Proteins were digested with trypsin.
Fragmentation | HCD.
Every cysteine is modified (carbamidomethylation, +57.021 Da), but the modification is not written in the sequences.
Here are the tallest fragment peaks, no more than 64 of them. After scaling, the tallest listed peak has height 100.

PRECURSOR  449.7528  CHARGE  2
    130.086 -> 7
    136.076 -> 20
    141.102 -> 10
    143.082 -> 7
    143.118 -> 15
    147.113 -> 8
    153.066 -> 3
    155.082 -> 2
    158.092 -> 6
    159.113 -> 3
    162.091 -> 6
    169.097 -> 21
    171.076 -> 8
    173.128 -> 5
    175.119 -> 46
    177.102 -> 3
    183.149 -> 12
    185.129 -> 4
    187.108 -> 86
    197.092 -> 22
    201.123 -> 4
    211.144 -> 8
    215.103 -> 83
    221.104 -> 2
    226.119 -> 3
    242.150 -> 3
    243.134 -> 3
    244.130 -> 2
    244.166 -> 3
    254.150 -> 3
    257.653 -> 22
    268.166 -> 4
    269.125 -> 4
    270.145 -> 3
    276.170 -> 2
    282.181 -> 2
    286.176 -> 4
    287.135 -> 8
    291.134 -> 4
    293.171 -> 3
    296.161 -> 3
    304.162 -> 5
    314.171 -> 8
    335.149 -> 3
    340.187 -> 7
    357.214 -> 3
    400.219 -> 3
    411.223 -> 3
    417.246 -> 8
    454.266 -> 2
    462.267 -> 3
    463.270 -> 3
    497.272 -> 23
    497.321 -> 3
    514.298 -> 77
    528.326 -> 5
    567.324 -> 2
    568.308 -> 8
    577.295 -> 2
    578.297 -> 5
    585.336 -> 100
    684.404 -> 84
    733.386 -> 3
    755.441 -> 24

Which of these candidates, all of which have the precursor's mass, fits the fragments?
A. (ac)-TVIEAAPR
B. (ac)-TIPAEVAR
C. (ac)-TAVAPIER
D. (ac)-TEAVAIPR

C, sequence (ac)-TAVAPIER.

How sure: 0.99
Marked peaks: y1 175.119 | y2 304.162 | y3 417.246 | y4 514.298 | y4^2+ 257.653 | y5 585.336 | y5^2+ 293.171 | y6 684.404 | y7 755.441 | b2 215.103 | b3 314.171 | y1-NH3 158.092 | y2-NH3 287.135 | y3-NH3 400.219 | y4-NH3 497.272 | y5-H2O 567.324 | y5-NH3 568.308 | b2-H2O 197.092 | b3-H2O 296.161 | a2 187.108 | a3 286.176 | internal AP-CO 141.102 | internal AP 169.097 | internal PI-CO 183.149 | internal PI 211.144 | internal AVA 242.150 | internal IE 243.134 | internal VAP 268.166 | internal API 282.181 | internal PIE 340.187 | internal APIE 411.223